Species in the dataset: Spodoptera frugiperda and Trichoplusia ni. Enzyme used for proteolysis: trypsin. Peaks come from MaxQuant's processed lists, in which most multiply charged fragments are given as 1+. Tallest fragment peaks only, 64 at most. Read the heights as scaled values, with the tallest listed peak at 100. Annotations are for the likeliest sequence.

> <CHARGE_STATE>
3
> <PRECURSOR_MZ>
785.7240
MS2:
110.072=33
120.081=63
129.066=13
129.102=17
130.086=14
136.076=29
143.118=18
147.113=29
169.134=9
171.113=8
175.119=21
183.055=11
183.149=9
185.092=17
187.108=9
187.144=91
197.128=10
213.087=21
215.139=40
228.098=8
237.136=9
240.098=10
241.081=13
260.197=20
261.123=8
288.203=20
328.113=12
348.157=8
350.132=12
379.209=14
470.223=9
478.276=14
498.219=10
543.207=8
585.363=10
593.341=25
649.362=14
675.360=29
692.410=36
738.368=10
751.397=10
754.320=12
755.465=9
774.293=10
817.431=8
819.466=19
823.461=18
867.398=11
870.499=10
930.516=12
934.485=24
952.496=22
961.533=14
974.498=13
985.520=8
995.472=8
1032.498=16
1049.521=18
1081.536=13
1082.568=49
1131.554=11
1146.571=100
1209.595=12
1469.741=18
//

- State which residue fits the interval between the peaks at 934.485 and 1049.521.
  Difference 115.036, in line with aspartate (D) (residue mass 115.027).

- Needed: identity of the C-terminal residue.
  K, lysine.

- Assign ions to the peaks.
  y1 +K (147.113); y2 +L (260.197); y3²⁺ +I (187.144); y5 +M[Oxidation]E (649.362); y7 +GI (819.466); y8 +D (934.485); y9 +D (1049.521); y10 +P (1146.571); b2 +TL (215.139); b5 +LQH (593.341); b6 +V (692.410); b8 +ME (952.496); b9 +E (1081.536); b10 +Q (1209.595); y1-H2O (129.102); y1-NH3 (130.086); y5-CH4SO (585.363); y7-CH4SO (755.465); y8-CH4SO (870.499); y9-CH4SO (985.520); y9-NH3 (1032.498); y10-CH4SO (1082.568); b2-H2O (197.128); internal GI-CO (143.118); internal GI (171.113); internal PD-CO (185.092); internal PD (213.087); internal HV (237.136); internal PDD (328.113); internal LQH (379.209); internal LQHV (478.276); internal PDDGI (498.219); immonium H (110.072)

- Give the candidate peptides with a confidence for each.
  TLLQHVMEEQPDDGIM[Oxidation]EILK, 0.99

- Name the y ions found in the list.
  y1, y2, y3, y5, y7, y8, y9 and y10.

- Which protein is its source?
  SFRICE_026051 (SFRICE_026051, A0A2H1VQ71, Spodoptera frugiperda), residues 32 to 51; the same sequence is also encoded elsewhere (other genes: 1).

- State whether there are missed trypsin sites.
  No missed sites.